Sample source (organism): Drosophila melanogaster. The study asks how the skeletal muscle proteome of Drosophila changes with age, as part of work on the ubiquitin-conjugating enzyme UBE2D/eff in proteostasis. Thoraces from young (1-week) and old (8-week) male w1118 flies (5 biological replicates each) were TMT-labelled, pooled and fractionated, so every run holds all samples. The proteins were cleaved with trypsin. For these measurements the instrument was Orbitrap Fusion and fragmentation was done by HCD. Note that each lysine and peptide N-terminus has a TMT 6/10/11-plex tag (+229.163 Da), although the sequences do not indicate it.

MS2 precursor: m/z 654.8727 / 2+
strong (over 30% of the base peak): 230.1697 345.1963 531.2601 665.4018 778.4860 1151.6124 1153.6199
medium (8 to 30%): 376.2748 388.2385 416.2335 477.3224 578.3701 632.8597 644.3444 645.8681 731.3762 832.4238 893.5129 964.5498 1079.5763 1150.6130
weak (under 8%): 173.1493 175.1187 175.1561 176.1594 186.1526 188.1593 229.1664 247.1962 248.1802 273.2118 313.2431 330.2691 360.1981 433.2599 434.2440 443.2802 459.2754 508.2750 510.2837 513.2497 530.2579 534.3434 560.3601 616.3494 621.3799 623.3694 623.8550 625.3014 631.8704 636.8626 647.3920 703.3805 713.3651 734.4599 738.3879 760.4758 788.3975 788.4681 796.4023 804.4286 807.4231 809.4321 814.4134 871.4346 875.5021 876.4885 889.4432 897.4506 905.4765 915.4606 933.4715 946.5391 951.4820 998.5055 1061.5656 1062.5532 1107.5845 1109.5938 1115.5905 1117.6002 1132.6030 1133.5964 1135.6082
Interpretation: DADISTTK
Probability: 0.99
Not ruled out: none
Explained intensity: 67% | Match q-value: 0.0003 | Source protein: Protein MBD-R2 (MBD-R2, Q9VGA4) | Protein positions: 1126-1133 | Organism: Drosophila melanogaster | Observed mass: 1307.731 Da
Marked peaks:
m/z 230.1697: tag ion
m/z 345.1963: b1
m/z 376.2748: y1
m/z 388.2385: a2
m/z 416.2335: b2
m/z 477.3224: y2
m/z 513.2497: b3-H2O
m/z 531.2601: b3
m/z 560.3601: y3-H2O
m/z 578.3701: y3
m/z 616.3494: a4
m/z 644.3444: b4
m/z 645.8681: p-H2O^2+
m/z 647.3920: y4-H2O
m/z 665.4018: y4
m/z 703.3805: a5
m/z 713.3651: b5-H2O
m/z 731.3762: b5
m/z 760.4758: y5-H2O
m/z 778.4860: y5
m/z 804.4286: a6
m/z 814.4134: b6-H2O
m/z 832.4238: b6
m/z 875.5021: y6-H2O
m/z 876.4885: y6-NH3
m/z 893.5129: y6
m/z 905.4765: a7
m/z 915.4606: b7-H2O
m/z 933.4715: b7
m/z 946.5391: y7-H2O
m/z 964.5498: y7